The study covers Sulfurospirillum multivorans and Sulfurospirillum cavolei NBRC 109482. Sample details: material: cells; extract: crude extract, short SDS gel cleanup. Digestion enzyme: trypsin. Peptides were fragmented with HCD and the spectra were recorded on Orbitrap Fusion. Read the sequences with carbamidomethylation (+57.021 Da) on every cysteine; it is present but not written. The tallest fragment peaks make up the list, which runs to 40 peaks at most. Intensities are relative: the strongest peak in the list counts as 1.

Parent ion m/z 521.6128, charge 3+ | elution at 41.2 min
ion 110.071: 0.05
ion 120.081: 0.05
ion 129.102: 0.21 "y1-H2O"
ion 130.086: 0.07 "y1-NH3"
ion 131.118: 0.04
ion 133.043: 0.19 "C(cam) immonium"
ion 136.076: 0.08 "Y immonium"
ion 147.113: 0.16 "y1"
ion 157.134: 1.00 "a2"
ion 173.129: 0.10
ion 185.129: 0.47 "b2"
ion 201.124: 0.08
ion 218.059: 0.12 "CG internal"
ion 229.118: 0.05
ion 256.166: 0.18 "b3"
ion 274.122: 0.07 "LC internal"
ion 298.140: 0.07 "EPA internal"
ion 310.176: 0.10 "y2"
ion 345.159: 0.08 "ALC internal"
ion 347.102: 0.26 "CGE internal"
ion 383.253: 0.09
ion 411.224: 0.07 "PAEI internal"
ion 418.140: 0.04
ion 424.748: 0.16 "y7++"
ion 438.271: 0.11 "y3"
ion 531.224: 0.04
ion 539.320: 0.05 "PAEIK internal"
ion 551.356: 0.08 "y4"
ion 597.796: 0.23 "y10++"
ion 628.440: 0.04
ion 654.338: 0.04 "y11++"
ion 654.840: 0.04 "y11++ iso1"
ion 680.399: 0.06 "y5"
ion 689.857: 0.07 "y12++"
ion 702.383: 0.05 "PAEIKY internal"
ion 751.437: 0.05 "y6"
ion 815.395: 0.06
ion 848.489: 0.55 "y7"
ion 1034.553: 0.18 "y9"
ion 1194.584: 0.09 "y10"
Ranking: {"AIALCGEPAEIKYK": "99%"}
Modified residues: only the fixed ones
Matched intensity: 89%
Backbone bonds with an ion: 11 of 13
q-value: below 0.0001
Organism: Sulfurospirillum multivorans